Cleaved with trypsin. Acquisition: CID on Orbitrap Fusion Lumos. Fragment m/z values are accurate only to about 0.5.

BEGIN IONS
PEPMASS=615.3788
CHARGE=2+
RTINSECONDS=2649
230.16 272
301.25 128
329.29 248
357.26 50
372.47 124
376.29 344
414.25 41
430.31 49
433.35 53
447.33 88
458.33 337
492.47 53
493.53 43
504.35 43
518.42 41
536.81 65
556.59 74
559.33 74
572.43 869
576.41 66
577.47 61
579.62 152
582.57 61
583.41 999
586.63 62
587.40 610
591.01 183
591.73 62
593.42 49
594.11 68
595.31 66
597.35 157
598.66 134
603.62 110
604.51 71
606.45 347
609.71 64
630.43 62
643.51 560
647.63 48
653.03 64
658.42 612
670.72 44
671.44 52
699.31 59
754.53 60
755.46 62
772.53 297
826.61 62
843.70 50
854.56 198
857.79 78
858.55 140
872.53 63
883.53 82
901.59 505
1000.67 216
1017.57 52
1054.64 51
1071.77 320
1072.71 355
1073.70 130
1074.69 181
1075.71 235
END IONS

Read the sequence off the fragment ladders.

A neutral mass of 1228.743 Da follows from the precursor at m/z 615.3788 with charge 2+.

y series, reading in from the C-terminus, initial value water plus a proton (19.018):
y1 376.29: +357.27 = K(+229.16)
y3 572.43: +196.14 = a mass that would fit P + V
y4 643.51: +71.08 = A
y5 772.53: +129.02 = E
y6 901.59: +129.06 = E
Taking the last y ion from MH+ leaves 328.16 = V with the terminal +229.16

For the b series, read from the N-terminus and start from a proton (1.007):
b1 329.29: +328.28 = V with the terminal +229.16
b2 458.33: +129.04 = E
b3 587.40: +129.07 = E
b4 658.42: +71.02 = A
b6 854.56: +196.14 = a mass that would fit P + V
Last b ion to MH+ minus water: 357.18 = K(+229.16)

What the steps support is [+229.1629]-VEEA[gap 196.14]K[+229.1629]; they leave the rest open.

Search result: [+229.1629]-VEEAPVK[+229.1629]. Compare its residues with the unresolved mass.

196.14 Da is PV, whose residues add up to 196.121.
The peptide's calculated mass is 1228.743 Da.

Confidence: 99%
Labelled peaks: 572.43 (y(3)); 658.42 (b(4)); 587.40 (b(3)); 643.51 (y(4)); 901.59 (y(6)); 606.45 (parent-18^2+); 376.29 (y(1)); 458.33 (b(2)); 772.53 (y(5)); 329.29 (b(1)); 854.56 (b(6)); 301.25 (a(1)); 883.53 (y(6)-18); 559.33 (a(3)); 826.61 (a(6)); 630.43 (a(4)); 754.53 (y(5)-18); 430.31 (a(2))